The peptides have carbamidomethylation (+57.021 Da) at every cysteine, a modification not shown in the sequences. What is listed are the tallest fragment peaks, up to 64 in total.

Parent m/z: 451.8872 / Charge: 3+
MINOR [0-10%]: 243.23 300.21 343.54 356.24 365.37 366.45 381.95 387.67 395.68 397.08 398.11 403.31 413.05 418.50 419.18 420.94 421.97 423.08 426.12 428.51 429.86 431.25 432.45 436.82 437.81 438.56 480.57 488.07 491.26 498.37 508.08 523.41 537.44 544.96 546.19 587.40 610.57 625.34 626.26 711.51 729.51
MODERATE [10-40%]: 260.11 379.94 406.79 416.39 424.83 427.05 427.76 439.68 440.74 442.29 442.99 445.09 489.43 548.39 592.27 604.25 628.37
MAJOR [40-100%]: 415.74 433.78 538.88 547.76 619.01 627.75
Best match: VCVEHHTFYR[Label:13C(6)] (prob. 99%)
Elemental formula: C54[13C]6H86N18O16S
Calculated mass: 1352.6391 Da
Precursor error: +0.5 ppm
Intensity explained: 44%
Backbone bonds with an ion: 6 of 9
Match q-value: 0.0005
Protein match: Band 4.1-like protein 2 (Epb41l2, O70318)
Location: 480-489
Protein's organism: Mus musculus
Order not fixed by the main ion series: V3-E4, F8-R10
Annotated peaks:
m/z 491.26: y3
m/z 592.27: y4
m/z 729.51: y5
m/z 365.37: y5 2+
m/z 433.78: y6 2+
m/z 547.76: y8 2+
m/z 627.75: y9 2+
m/z 419.18: y9 3+
m/z 260.11: b2
m/z 488.07: b4
m/z 625.34: b5
m/z 538.88: y8-H2O 2+
m/z 619.01: y9-H2O 2+

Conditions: The sample comes from Mus musculus. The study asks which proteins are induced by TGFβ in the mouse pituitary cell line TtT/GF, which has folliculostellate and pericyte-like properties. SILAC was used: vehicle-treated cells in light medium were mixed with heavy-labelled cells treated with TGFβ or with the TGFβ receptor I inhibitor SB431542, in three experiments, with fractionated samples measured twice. Recorded for this sample: strain: TtT/GF; material: cultured cells; silac mix: vehicle (light) and TGFβ (heavy); fraction: fraction 16. For digestion, trypsin was used. Acquisition instrument: LTQ Orbitrap. Low-resolution MS/MS; allow 0.5 m/z on fragment masses.